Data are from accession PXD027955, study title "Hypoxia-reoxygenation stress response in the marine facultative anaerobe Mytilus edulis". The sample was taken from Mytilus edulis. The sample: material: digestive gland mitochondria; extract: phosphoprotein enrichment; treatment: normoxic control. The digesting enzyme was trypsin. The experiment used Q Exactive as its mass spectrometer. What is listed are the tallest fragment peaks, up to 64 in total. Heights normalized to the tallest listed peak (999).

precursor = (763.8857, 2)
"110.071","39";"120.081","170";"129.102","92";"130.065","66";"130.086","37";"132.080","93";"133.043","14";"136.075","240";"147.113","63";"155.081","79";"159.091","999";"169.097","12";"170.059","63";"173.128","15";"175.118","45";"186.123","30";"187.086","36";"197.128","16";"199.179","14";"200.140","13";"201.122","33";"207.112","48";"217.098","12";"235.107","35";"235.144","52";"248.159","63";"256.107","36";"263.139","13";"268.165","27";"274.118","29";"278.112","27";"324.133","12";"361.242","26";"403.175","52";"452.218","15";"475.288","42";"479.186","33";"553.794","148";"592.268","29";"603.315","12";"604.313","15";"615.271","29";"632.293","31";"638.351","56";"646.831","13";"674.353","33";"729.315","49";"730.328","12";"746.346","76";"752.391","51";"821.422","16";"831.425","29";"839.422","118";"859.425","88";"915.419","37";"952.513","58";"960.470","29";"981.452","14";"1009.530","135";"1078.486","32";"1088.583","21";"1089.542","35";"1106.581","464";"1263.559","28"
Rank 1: FSWPGLSNYNITK, 99%
Mods: none; Formula: C72H103N17O20; Mass error: +0.2 ppm; Share of listed intensity explained: 74%; Cleavages seen: 11 of 12; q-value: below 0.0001; Organism: Mytilus edulis; Residues whose order the peaks leave open: F1-S2
Fragment ions:
"110.071","39" (unassigned);"120.081","170" (Imm-F);"129.102","92" (y1-H2O);"130.065","66" (unassigned);"130.086","37" (y1-NH3);"132.080","93" (unassigned);"133.043","14" (unassigned);"136.075","240" (Imm-Y);"147.113","63" (y1);"155.081","79" (internal PG);"159.091","999" (Imm-W);"169.097","12" (unassigned);"170.059","63" (unassigned);"173.128","15" (internal LS-CO);"175.118","45" (unassigned);"186.123","30" (unassigned);"187.086","36" (unassigned);"197.128","16" (unassigned);"199.179","14" (unassigned);"200.140","13" (unassigned);"201.122","33" (internal LS);"207.112","48" (a2);"217.098","12" (b2-H2O);"235.107","35" (b2);"235.144","52" (unassigned);"248.159","63" (y2);"256.107","36" (internal SW-H2O);"263.139","13" (unassigned);"268.165","27" (internal PGL);"274.118","29" (internal SW);"278.112","27" (internal NY);"324.133","12" (unassigned);"361.242","26" (y3);"403.175","52" (b3-H2O);"452.218","15" (unassigned);"475.288","42" (y4);"479.186","33" (internal SNYN);"553.794","148" (y10++);"592.268","29" (unassigned);"603.315","12" (unassigned);"604.313","15" (unassigned);"615.271","29" (unassigned);"632.293","31" (unassigned);"638.351","56" (y5);"646.831","13" (y11++);"674.353","33" (unassigned);"729.315","49" (unassigned);"730.328","12" (unassigned);"746.346","76" (unassigned);"752.391","51" (y6);"821.422","16" (unassigned);"831.425","29" (unassigned);"839.422","118" (y7);"859.425","88" (unassigned);"915.419","37" (unassigned);"952.513","58" (y8);"960.470","29" (unassigned);"981.452","14" (unassigned);"1009.530","135" (y9);"1078.486","32" (unassigned);"1088.583","21" (unassigned);"1089.542","35" (unassigned);"1106.581","464" (y10);"1263.559","28" (unassigned)